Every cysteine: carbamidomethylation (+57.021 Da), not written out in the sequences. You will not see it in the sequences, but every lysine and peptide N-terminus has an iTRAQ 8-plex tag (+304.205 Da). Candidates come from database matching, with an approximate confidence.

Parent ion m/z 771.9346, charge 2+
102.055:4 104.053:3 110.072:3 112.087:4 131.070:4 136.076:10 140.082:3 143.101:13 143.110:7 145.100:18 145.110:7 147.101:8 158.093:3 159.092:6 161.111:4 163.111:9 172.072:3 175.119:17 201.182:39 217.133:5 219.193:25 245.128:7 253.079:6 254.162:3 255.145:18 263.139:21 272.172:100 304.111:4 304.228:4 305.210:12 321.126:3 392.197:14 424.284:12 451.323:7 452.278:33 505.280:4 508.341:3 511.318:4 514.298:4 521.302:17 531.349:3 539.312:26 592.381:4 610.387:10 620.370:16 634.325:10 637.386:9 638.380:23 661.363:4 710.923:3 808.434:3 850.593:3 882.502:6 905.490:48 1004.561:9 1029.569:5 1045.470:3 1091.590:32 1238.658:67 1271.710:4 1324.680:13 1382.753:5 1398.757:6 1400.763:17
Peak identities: 175.119 [y(1) +R], 272.172 [y(2) +P], 514.298 [y(4) +LE], 661.363 [y(5) +F], 808.434 [y(6) +F], 905.490 [y(7) +P], 1004.561 [y(8) +V], 1091.590 [y(9) +S], 452.278 [b(1) +F], 539.312 [b(2) +S], 638.380 [b(3) +V], 882.502 [b(5) +PF], 1029.569 [b(6) +F], 1271.710 [b(8) +LE], 158.093 [y(1)-NH3], 254.162 [y(2)-H2O], 255.145 [y(2)-NH3], 521.302 [b(2)-H2O], 620.370 [b(3)-H2O], 424.284 [a(1)], 511.318 [a(2)], 610.387 [a(3)], 217.133 [int. PF-CO], 245.128 [int. PF], 392.197 [int. PFF], 505.280 [int. PFFL], 634.325 [int. PFFLE], 102.055 [immonium E], 112.087 [immonium R-NH3], 305.210 [intact tag]
Ranking:
* FSVPFFLEPR: 0.99
Modified residues: only the fixed ones
Calculated monoisotopic mass: 1541.8549 Da
Mass error: -0.2 ppm
Matched intensity: 57%
Bond coverage: 8 of 9
Measured neutral mass: 1541.855 Da

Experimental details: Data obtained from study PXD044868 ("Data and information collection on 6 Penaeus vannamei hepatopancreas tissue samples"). The sample was obtained from Penaeus vannamei. The sample: material: hepatopancreas; treatment: white spot syndrome virus infection; time: 12 h post infection. The protease here was trypsin. MS used: Q Exactive HF.